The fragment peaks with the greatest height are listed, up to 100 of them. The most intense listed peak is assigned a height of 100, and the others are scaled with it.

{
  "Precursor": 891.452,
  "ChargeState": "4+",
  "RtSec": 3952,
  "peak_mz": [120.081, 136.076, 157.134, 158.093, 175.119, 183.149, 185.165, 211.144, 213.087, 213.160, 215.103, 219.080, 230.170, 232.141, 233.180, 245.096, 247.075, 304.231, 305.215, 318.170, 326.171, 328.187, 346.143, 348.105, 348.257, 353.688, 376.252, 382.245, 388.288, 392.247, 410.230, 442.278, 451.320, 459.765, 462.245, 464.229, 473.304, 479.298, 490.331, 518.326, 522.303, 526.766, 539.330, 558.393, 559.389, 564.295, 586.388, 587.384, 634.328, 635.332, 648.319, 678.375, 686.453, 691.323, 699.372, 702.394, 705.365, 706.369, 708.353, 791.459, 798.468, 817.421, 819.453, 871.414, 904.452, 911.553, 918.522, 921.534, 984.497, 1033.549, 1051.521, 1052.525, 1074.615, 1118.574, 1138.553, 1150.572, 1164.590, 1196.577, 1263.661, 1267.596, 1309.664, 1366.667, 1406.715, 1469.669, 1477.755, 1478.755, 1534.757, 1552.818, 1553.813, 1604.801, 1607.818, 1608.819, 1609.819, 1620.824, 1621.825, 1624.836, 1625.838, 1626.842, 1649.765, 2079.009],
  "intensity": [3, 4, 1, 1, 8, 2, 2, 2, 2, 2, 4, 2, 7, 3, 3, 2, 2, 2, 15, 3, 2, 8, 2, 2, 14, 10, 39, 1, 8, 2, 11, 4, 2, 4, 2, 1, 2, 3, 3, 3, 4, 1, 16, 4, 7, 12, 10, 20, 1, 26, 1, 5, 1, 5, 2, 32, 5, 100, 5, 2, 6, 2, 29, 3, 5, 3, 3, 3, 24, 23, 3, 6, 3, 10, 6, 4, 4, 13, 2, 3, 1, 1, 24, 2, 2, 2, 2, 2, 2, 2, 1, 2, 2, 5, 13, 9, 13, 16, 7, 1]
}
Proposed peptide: [TMTpro]-SGDAAIVDMVPGK[TMTpro]PM[Oxidation]CVESFSDYPPLGR
Match confidence: 0.99
Modified residues: a TMTpro tag on the N-terminus, a TMTpro tag on K13 and oxidation on M15
Elemental formula: C144[13C]14H250N34[15N]4O48S3
Theoretical neutral mass: 3561.7803 Da
Share of listed intensity explained: 55%
Order not shown by the fragments: G2-D3, P11-M15, P25-L26
Assignments:
120.08: F immonium
136.08: Y immonium
158.09: y1-NH3
175.12: y1
183.15: internal PL-CO
185.17: internal IV-CO
211.14: internal PL
213.16: internal IV
215.10: internal VD
219.08: internal DM-CO
232.14: y2
245.10: internal PM[Oxidation]
247.08: internal DM
305.22: tag ion
328.19: internal IVD
346.14: internal VDM
348.11: internal PM[Oxidation]C
392.25: b1
442.28: y4
490.33: internal GK[TMTpro]
522.30: y5-NH3
539.33: y5
564.30: b3
587.38: internal PGK[TMTpro]
635.33: b4
678.38: a5
686.45: internal VPGK[TMTpro]
702.39: y6
706.37: b5
791.46: a6
817.42: y7
819.45: b6
904.45: y8
918.52: b7
1033.55: b8
1051.52: y9
1118.57: y18-CH4SO²⁺
1138.55: y10
1150.57: y18²⁺
1164.59: b9
1263.66: b10
1267.60: y11
1366.67: y12
1469.67: y13
1649.77: y15-CH4SO

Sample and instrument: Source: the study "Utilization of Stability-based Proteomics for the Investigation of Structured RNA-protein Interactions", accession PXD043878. Sampled organism(s): Homo sapiens. Peptides were produced with trypsin as the protease. These are HCD spectra acquired on Orbitrap Exploris 480.